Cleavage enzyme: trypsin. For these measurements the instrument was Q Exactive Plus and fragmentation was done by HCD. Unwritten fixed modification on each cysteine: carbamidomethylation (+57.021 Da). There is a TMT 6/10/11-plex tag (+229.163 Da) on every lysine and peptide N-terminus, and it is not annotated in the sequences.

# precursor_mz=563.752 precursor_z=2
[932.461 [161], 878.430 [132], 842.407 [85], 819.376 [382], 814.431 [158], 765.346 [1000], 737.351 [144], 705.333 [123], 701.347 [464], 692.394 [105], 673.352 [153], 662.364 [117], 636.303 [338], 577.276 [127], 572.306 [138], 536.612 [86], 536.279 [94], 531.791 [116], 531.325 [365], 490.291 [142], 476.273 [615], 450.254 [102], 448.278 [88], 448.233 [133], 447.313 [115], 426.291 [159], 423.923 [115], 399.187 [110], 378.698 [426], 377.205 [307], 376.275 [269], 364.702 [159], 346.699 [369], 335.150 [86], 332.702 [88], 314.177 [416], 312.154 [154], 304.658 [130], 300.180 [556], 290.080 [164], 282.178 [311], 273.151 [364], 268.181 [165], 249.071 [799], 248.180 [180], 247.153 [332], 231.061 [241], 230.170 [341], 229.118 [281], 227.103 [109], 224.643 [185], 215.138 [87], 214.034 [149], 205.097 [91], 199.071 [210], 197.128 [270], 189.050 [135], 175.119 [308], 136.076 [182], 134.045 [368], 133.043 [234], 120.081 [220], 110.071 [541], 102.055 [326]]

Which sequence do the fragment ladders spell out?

The 2+ precursor at m/z 563.752 corresponds to a neutral mass of 1125.489 Da.

b series from the N-terminal end, starting value H+ (1.007):
b1 377.205: +376.198 = M(+15.99) with the terminal +229.16
b2 476.273: +99.068 = V
b3 636.303: +160.030 = C(+57.02)
b4 765.346: +129.043 = E
b5 878.430: +113.084 = L/I
Mass difference, last b ion to MH+ minus H2O: 230.06 = perhaps D + D

Together the steps give M[Oxidation]VCEL{230.06}, with each open stretch written as its mass. L stands for leucine or isoleucine, which have the same mass.

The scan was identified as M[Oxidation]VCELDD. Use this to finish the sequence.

The gap of 230.06 is DD, calculated 230.054.
Calculated mass 1125.489 Da; observed 1125.489 Da.

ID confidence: 0.99
Interpreted peaks: 765.346 b4, 249.071 y2, 476.273 b2, 701.347 b4-CH4SO, 134.045 y1, 230.170 whole tag, 636.303 b3, 102.055 immonium E, 377.205 b1, 231.061 y2-H2O, 133.043 immonium C(cam), 814.431 b5-CH4SO, 737.351 a4, 572.306 b3-CH4SO, 878.430 b5, 448.278 a2